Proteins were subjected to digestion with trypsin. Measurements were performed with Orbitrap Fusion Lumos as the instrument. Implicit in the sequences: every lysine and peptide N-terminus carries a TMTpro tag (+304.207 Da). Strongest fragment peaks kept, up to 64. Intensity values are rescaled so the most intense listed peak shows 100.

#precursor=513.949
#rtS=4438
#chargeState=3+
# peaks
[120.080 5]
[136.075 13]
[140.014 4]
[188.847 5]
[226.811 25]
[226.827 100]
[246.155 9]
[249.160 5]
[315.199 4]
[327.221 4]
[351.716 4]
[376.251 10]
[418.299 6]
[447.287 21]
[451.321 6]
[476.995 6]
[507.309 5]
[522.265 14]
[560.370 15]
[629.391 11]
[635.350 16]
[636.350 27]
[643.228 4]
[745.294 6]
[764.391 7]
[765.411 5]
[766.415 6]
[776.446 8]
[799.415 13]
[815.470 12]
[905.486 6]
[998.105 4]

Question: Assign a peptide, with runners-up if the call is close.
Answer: AALSEELFQ(deam)AR (confidence 0.98)

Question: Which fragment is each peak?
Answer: 447.29 -> b2; 635.35 -> y5; 560.37 -> b3; 522.27 -> y4; 629.39 -> b4-H2O; 376.25 -> b1; 246.16 -> y2; 776.45 -> b5; 764.39 -> y6; 905.49 -> b6; 120.08 -> F immonium

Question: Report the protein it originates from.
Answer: Large ribosomal subunit protein uL29 (rpmC, Q6MJ22), residues 19 to 29.

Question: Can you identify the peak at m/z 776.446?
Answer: Peak at m/z 776.446, assigned b5: the first 5 residues (AALSE), charge 1+.